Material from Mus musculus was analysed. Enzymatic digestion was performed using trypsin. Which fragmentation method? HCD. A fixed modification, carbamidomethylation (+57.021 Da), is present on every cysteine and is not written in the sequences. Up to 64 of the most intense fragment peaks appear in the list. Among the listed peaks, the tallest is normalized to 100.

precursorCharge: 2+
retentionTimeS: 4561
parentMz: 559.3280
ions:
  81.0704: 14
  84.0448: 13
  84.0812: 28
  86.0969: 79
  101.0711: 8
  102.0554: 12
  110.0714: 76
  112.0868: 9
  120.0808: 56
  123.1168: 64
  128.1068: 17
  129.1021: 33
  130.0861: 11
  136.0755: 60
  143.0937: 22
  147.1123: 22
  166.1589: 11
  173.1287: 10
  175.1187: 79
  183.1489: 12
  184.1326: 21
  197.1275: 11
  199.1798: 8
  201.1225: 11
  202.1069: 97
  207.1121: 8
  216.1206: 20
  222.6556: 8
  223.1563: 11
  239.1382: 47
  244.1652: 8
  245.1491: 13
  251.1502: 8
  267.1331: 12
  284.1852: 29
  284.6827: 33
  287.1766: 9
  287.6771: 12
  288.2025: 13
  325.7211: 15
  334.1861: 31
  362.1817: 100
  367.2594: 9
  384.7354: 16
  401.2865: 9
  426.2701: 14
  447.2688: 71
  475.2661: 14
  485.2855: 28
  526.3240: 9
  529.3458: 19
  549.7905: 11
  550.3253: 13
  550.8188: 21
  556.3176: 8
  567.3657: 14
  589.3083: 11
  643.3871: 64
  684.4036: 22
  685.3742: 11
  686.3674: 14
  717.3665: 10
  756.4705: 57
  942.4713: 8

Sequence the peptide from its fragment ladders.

The precursor appears at m/z 559.3280 with charge 2+; its neutral mass is 1116.641 Da.

The y series goes from the C-terminus, and its starting value is water plus a proton (19.018):
y1 175.1187: +156.1009 = R
y2 288.2025: +113.0838 = L/I
y3 401.2865: +113.0840 = L/I
y4 529.3458: +128.0593 = Q
y5 643.3871: +114.0413 = N
y6 756.4705: +113.0834 = L/I
From the final y ion to the full peptide (MH+): 361.18 = a gap, left open

For the b series, read from the N-terminus and start from a proton (1.007):
b ion 362.1817: +361.1744 = a gap, left open
b ion 475.2661: +113.0844 = L/I
b ion 589.3083: +114.0422 = N
b ion 717.3665: +128.0582 = Q
MH+ minus water minus the last b ion: 382.27 = a gap, left open

That gives <361.1744>LNQLLR; these steps do not settle the rest. L stands for leucine or isoleucine, which have the same mass.

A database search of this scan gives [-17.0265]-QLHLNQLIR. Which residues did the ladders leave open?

361.1744 Da is [-17.0265]-QLH, whose residues add up to 361.175.
Peptide mass: 1116.640 Da (calculated).

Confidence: 0.99
Explained peaks: 84.04 (a1), 86.10 (L/I immonium), 101.07 (Q immonium), 110.07 (H immonium), 112.09 (R-NH3 immonium), 175.12 (y1), 197.13 (a2), 207.11 (b2-H2O), 223.16 (internal-LH-CO), 251.15 (internal-LH), 288.20 (y2), 334.19 (a3), 362.18 (b3), 401.29 (y3), 447.27 (y7^2), 475.27 (b4), 529.35 (y4), 550.33 (p-H2O^2), 550.82 (p-NH3^2), 589.31 (b5), 643.39 (y5), 717.37 (b6), 756.47 (y6)